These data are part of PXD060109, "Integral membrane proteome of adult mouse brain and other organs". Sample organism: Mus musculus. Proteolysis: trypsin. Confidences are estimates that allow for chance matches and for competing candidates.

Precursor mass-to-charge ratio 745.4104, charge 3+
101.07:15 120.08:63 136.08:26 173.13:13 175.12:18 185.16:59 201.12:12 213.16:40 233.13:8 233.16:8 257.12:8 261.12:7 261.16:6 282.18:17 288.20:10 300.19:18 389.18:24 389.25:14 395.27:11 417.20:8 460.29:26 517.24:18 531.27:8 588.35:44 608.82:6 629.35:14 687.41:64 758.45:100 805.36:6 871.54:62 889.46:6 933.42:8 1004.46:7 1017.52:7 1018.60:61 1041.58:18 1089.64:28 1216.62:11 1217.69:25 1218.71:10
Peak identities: Q immonium at 101.07, F immonium at 120.08, Y immonium at 136.08, internal SI-CO at 173.13, y1 at 175.12, a2 at 185.16, internal SI at 201.12, b2 at 213.16, internal PY-CO at 233.13, internal FL-CO at 233.16, internal QQ at 257.12, internal PY at 261.12, internal FL at 261.16, b3-H2O at 282.18, y2 at 288.20, b3 at 300.19, internal PYQ at 389.18, y3 at 389.25, b4-H2O at 395.27, internal SITD at 417.20, y4 at 460.29, internal PYQQ at 517.24, b6 at 629.35, y6 at 687.41, y7 at 758.45, y8 at 871.54, b8 at 889.46, b9 at 1017.52, y9 at 1018.60, y10 at 1089.64, b11 at 1216.62
Match: LVSITDPYQQAFLAVQATLR (prob. 99%)
PTMs: none | Theoretical neutral mass: 2233.2107 Da | Share of listed intensity explained: 86%